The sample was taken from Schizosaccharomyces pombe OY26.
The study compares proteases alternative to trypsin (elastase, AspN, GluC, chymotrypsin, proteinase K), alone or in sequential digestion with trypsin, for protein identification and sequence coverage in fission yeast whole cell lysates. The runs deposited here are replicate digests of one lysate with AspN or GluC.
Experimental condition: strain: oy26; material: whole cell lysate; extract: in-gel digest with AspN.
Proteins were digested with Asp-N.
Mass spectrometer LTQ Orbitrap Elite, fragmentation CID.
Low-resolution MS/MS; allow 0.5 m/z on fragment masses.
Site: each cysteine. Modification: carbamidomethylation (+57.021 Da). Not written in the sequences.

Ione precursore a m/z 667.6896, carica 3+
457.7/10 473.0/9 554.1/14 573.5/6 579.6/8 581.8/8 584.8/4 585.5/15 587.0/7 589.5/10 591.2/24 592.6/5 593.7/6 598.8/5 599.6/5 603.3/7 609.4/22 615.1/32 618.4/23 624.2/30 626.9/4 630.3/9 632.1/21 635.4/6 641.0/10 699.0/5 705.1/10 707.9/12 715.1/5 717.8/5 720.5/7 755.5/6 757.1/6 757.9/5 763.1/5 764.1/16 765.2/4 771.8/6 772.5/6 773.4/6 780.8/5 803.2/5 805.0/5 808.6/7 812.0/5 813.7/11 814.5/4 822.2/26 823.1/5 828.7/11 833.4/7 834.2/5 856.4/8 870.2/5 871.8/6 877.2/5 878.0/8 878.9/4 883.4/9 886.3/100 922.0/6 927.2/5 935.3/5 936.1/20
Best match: DELVRNETKNRGMVQVL
Posterior probability: 0.99
Chemical formula: C83H145N27O28S; Precursor error: -0.2 ppm; Share of listed intensity explained: 28%; Bond coverage: 4 of 16; Protein: Ribosome maturation protein sdo1 (sdo1, O14179); Protein positions: 223-239; Taxon: Schizosaccharomyces pombe; Measured neutral mass: 2000.047 Da; Order taken from the database: D1-G12, M13-V14
Marked peaks:
589.5,y5
822.2,b14^2+
886.3,b15^2+
624.2,b16^3+
591.2,b15^3+ or b10-H2O^2+